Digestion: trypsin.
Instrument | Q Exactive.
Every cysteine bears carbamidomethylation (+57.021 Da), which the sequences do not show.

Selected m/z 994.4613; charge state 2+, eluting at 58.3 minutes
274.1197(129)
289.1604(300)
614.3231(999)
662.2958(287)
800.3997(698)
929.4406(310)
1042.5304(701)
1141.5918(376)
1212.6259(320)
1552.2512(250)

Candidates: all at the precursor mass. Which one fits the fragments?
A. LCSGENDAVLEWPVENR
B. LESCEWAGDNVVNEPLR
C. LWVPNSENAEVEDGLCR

Chosen: A (LCSGENDAVLEWPVENR). Count of matched b and y ions: 8 for A, 0 for B and 0 for C.

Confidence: 0.99
Peak annotations:
| m/z | ion |
|---|---|
| 289.1604 | y2 |
| 614.3231 | y5 |
| 800.3997 | y6 |
| 929.4406 | y7 |
| 1042.5304 | y8 |
| 1141.5918 | y9 |
| 1212.6259 | y10 |
| 274.1197 | b2 |